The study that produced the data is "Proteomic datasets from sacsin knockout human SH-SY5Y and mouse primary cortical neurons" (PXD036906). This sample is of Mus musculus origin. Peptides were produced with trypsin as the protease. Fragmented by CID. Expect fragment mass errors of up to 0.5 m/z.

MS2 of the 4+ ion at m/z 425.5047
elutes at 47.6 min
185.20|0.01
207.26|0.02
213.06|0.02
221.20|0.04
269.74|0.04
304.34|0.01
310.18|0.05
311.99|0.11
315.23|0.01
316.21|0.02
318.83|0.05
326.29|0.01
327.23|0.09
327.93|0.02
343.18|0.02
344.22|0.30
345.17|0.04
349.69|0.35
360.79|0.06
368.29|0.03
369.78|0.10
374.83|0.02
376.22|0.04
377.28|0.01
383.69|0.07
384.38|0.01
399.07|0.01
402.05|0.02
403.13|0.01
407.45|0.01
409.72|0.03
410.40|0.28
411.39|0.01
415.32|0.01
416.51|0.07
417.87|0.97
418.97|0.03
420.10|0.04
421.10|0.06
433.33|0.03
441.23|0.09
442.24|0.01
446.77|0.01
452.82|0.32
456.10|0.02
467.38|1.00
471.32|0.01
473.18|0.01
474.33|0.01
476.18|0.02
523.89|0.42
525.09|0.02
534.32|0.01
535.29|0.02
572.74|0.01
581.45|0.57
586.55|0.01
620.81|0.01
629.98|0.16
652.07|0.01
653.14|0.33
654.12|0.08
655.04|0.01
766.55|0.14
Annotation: 368.29 (y6^2) | 417.87 (y7^2 +V) | 467.38 (y8^2 +V) | 311.99 (y8^3) | 523.89 (y9^2 +I) | 349.69 (y9^3) | 581.45 (y10^2 +D) | 629.98 (y11^2 +P) | 452.82 (y12^3 +P) | 344.22 (b1 +(+229.16)-N) | 441.23 (b2 +P) | 653.14 (b4 +PD) | 327.23 (b4^2) | 766.55 (b5 +I) | 433.33 (b6^2 +V) | 421.10 (precursor-18^4) | 442.24 (b2 isotope) | 654.12 (b4 isotope)
Interpretation: (+229.16)-NPPDIVVRPGHIR (99%)
Mods: a TMT 6/10/11-plex tag on the N-terminus; Molecular formula: C73[13C]4H128N23[15N]O19; Monoisotopic mass: 1697.9892 Da; Intensity explained: 79%; Cleavages seen: 7 of 12; Protein match: Myelin protein zero-like protein 1 (Mpzl1, Q3TEW6)